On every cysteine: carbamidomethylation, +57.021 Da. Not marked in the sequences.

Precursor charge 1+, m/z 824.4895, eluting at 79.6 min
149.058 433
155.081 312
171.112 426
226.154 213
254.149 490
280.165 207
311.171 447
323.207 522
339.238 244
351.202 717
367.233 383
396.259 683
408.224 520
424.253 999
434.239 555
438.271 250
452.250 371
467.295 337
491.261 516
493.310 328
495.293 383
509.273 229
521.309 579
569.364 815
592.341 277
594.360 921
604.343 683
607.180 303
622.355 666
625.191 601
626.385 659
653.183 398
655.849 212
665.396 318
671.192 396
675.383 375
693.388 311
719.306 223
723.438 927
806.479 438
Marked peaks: 171.112: a2+, 254.149: internal GPV, 311.171: internal GPVG, 351.202: internal PGPV, 367.233: internal PVGL, 408.224: internal PGPVG, 424.253: a5+, 434.239: b5-H2O+, 438.271: internal PVGLA, 452.250: b5+, 491.261: b6-H2O+, 509.273: b6+, 521.309: internal PGPVGL, 569.364: y6+, 594.360: a7+, 604.343: b7-H2O+, 622.355: b7+, 626.385: y7+, 665.396: a8+, 675.383: b8-H2O+, 693.388: b8+, 723.438: y8+, 806.479: precursor-H2O+
Potential peptides:
1. TPGPVGLAL | firm
Molecular formula: C38H65N9O11; Theoretical neutral mass: 823.4804 Da; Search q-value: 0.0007; Protein match: E3 ubiquitin-protein ligase ZNF598 (ZNF598, Q86UK7); Residues: 461-469; Stretches of unproven order: P4-V5

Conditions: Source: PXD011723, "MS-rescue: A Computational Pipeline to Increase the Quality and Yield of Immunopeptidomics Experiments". The biological material was derived from Homo sapiens. Conditions of this sample: strain: Jurkat; material: cells; health: T-cell acute lymphoblastic leukemia; treatment: lysis with Triton X-100; dose: 0.113% (w/v); detergent concentration: high relative to critical micelle concentration; extract: HLA class I immunoprecipitation (W6/32); fraction: pooled odd fractions. No protease step here; the peptides were measured undigested. Source instrument: Orbitrap Fusion Lumos.